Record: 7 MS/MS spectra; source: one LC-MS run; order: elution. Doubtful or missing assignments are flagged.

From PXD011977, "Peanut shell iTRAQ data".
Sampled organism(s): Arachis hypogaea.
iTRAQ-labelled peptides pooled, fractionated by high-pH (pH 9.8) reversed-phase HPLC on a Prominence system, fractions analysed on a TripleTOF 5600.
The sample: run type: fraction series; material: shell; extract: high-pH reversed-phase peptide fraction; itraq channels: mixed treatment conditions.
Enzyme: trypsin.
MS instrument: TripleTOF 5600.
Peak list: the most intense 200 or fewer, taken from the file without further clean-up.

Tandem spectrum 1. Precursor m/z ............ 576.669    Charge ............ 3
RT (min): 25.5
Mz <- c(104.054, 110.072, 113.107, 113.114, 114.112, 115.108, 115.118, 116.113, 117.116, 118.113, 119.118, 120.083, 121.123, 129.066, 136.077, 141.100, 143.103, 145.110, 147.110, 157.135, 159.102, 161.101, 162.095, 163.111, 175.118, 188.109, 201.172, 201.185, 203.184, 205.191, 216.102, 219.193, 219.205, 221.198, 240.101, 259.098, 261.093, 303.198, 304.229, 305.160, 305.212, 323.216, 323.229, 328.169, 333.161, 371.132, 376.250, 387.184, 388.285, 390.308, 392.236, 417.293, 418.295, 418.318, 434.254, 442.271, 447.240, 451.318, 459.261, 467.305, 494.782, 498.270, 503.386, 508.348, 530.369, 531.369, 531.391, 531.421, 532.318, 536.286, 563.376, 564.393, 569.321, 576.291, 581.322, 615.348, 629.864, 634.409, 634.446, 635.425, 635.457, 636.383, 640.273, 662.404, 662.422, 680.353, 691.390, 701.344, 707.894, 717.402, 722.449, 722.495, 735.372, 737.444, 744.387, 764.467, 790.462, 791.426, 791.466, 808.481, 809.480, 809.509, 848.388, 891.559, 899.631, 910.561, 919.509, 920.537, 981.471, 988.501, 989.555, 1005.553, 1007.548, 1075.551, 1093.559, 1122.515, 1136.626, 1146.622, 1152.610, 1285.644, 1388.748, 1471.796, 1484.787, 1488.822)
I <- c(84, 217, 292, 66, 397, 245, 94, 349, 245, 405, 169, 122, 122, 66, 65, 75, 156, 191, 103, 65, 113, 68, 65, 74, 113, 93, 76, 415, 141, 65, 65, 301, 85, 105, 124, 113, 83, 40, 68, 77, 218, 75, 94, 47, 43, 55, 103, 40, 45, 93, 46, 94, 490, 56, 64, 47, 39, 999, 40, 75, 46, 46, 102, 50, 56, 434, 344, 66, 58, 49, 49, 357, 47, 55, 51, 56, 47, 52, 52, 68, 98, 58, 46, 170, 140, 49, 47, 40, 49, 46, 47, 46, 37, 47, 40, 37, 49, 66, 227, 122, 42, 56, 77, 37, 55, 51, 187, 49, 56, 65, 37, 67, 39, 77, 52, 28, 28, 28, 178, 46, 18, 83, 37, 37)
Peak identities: y1 (451.318); b1 (418.295); reporter ion (118.113); reporter ion (114.112); y2 (564.393); reporter ion (116.113); b2 (531.391); reporter ion (113.107); reporter ion (117.116); reporter ion (115.108); b4 (791.466); intact tag (305.212); b5 (919.509); reporter ion (119.118); b3 (662.422); a2 (503.386); reporter ion (115.118); a1 (390.308); Imm-M (104.054); reporter ion (113.114); y5 (809.509); y6-NH3 (920.537); b8-H2O (1146.622)
Rank 1: [+304.2054]-LLMEQSSAIK[+304.2054] - high
Modifications: an iTRAQ 8-plex tag on the N-terminus and an iTRAQ 8-plex tag on K10
Molecular formula: C62[13C]14H134N18[15N]2O22S
Explained intensity: 42%
Backbone bonds with an ion: 7 of 9
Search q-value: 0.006
Order taken from the database: S6-A8

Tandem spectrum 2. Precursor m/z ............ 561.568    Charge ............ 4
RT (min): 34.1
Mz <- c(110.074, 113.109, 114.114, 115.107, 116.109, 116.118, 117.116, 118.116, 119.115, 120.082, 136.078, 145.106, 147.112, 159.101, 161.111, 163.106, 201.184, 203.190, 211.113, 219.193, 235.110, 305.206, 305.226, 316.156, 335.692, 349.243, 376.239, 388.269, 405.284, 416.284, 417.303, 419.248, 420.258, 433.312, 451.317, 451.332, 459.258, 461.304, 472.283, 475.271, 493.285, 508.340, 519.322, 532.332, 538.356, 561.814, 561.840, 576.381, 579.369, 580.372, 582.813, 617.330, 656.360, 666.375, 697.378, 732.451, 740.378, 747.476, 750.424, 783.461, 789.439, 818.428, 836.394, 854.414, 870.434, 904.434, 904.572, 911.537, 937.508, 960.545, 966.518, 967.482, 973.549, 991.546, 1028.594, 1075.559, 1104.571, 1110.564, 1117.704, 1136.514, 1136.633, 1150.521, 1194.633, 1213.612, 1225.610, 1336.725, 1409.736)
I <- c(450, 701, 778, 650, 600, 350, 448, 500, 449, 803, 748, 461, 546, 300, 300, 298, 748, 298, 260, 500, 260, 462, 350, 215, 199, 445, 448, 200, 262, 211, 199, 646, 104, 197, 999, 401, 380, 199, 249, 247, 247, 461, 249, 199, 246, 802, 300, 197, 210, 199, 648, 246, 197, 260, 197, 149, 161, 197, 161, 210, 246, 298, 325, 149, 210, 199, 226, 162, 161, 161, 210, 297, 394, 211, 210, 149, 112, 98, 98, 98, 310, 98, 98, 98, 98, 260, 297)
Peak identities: none made
Rank 1: not identified

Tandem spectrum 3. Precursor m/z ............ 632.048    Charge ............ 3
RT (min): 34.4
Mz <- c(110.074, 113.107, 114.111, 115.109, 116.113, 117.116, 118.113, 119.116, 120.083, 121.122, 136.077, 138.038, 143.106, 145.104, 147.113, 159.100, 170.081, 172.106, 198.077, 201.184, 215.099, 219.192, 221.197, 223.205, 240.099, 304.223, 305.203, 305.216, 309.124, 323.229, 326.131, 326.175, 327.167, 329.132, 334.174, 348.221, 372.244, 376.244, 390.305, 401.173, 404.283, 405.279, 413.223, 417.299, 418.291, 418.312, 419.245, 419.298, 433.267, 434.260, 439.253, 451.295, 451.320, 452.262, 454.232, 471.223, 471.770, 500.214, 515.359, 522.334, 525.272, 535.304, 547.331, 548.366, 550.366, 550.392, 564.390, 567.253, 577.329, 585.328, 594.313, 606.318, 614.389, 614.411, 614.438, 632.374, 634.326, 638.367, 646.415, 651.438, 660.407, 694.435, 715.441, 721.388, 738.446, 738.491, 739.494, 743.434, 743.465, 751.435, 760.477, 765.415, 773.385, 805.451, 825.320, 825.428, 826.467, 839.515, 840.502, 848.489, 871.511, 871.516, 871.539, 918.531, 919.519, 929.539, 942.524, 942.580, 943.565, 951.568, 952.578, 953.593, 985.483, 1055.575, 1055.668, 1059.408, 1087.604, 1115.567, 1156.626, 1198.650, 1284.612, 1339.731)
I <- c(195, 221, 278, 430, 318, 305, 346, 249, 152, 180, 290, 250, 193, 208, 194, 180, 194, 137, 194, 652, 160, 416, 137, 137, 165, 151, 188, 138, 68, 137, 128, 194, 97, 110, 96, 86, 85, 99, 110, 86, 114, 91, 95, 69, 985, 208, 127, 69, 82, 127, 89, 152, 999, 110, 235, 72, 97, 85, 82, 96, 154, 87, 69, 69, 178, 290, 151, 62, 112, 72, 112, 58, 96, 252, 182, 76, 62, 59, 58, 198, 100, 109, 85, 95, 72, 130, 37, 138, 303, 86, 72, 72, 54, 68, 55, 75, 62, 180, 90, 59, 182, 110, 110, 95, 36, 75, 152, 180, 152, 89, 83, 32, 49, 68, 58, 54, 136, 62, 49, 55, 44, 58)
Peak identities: y1 (451.320); b1 (418.291); reporter ion (115.109); reporter ion (118.113); reporter ion (116.113); reporter ion (117.116); b4 (743.465); y2 (550.392); reporter ion (114.111); b3 (614.411); reporter ion (119.116); int(PVEQ) (454.232); reporter ion (113.107); y3 (651.438); int(PVE) (326.175); reporter ion (121.122); y5 (839.515); int(PVEQA) (525.272); intact tag (305.216); a1 (390.305); b5 (871.516); b2 (515.359); b1 13C (419.298)
Rank 1: [+304.2054]-LPVEQAITSTVK[+304.2054] - very high
Modifications: an iTRAQ 8-plex tag on the N-terminus and an iTRAQ 8-plex tag on K12
Molecular formula: C71[13C]14H148N20[15N]2O25
Explained intensity: 36%
Backbone bonds with an ion: 9 of 11
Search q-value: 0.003
Protein: Uncharacterized protein (Ahy_A01g004804, A0A445EXA4)
Order taken from the database: A6-I7, T8-S9

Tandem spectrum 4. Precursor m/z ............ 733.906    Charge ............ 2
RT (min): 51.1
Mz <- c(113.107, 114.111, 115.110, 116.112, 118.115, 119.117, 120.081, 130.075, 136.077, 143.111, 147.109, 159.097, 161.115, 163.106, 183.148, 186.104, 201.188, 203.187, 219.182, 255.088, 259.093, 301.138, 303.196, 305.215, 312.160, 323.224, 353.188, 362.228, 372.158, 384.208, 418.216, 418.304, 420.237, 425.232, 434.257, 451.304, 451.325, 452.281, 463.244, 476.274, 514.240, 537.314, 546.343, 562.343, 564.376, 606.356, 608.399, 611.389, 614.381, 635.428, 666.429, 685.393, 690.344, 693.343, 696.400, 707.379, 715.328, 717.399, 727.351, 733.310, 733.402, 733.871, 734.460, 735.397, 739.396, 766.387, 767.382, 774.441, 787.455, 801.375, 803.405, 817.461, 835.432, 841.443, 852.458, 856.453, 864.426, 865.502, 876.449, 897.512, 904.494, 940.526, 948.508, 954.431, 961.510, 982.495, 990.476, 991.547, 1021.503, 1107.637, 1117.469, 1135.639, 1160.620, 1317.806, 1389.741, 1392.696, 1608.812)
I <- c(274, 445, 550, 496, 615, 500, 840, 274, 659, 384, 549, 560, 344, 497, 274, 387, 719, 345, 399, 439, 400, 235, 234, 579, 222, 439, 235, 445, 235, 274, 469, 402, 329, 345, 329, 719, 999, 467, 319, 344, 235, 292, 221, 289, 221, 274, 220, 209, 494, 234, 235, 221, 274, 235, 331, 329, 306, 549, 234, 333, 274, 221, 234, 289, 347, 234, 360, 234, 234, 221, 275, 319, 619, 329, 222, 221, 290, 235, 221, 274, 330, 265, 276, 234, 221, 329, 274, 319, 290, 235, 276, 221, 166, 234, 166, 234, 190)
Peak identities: none made
Rank 1: no peptide assigned

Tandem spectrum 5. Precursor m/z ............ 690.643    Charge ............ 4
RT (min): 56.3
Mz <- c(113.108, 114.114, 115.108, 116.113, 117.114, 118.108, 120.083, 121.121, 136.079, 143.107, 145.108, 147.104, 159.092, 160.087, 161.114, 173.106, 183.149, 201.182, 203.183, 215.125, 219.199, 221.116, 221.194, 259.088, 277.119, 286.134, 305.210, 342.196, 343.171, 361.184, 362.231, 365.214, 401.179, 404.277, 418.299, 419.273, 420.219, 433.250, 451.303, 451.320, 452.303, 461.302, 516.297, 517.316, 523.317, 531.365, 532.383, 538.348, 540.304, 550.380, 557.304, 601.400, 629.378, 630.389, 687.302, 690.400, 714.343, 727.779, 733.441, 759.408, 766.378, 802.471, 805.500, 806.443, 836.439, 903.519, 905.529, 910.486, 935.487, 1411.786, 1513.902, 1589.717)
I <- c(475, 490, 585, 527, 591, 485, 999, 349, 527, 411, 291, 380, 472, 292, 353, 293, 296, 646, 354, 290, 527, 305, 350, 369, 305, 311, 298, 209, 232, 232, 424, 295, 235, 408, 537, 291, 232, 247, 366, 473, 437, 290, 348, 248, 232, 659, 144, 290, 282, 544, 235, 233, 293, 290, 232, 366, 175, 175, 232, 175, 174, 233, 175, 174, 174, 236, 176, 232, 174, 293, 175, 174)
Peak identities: none made
Rank 1: unknown

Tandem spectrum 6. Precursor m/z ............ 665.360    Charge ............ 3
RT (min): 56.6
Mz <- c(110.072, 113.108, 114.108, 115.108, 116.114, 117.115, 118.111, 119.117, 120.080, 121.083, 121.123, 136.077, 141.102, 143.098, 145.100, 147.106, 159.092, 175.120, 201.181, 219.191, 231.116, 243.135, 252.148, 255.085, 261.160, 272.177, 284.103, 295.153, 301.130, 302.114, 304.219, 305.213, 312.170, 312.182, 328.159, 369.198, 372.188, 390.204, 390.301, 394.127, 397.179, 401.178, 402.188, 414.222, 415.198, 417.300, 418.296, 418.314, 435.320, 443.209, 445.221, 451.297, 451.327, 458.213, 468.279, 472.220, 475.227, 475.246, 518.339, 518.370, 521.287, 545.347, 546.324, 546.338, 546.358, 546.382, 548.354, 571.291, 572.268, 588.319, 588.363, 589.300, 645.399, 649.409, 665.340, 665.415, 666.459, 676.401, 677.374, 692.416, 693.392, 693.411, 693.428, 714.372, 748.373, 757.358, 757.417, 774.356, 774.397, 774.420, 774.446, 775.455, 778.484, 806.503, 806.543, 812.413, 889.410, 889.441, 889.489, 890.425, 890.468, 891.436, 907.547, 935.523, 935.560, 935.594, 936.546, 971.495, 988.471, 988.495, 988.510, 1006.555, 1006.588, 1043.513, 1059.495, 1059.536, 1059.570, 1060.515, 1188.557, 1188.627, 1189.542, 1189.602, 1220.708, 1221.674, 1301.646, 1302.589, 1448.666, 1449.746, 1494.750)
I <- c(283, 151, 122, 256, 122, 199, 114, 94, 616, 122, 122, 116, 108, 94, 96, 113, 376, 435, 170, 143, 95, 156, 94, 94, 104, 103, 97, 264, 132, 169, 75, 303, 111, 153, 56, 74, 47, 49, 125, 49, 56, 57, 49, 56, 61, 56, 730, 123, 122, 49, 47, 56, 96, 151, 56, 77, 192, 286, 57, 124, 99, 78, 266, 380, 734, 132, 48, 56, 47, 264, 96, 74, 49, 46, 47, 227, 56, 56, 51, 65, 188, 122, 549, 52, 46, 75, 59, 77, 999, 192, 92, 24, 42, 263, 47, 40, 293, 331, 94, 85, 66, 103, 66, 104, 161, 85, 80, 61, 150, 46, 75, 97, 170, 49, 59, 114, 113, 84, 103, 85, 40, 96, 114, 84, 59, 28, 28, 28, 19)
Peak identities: b1 (418.296); y1 (175.120); intact tag (305.213); y4 (806.503); reporter ion (115.108); reporter ion (117.115); y6 (1006.588); y5 (935.560); reporter ion (113.108); a1 (390.301); reporter ion (114.108); reporter ion (116.114); Imm-Y (136.077); reporter ion (118.111); b6 (1059.536); b7 (1188.557); reporter ion (119.117); b5 (988.510); y5^2 (468.279)
Rank 1: [+304.2054]-IYDYEAEK[+304.2054]QAR - low

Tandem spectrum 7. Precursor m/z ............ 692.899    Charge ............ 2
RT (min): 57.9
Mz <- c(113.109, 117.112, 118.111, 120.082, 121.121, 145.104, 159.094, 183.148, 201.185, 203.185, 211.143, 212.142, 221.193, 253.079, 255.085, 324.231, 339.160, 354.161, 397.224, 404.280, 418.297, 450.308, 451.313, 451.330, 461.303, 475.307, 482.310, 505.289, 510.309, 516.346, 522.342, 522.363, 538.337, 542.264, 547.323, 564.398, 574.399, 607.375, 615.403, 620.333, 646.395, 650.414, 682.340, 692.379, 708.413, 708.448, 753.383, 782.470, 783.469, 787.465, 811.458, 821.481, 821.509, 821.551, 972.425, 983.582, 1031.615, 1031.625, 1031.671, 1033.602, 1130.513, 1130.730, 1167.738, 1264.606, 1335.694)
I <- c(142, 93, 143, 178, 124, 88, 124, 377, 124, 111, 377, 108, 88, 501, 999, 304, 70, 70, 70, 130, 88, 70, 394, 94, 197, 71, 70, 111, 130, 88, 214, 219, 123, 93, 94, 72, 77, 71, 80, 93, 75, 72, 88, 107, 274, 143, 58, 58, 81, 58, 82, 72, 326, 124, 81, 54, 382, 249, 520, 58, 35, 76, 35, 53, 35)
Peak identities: none made
Rank 1: no confident match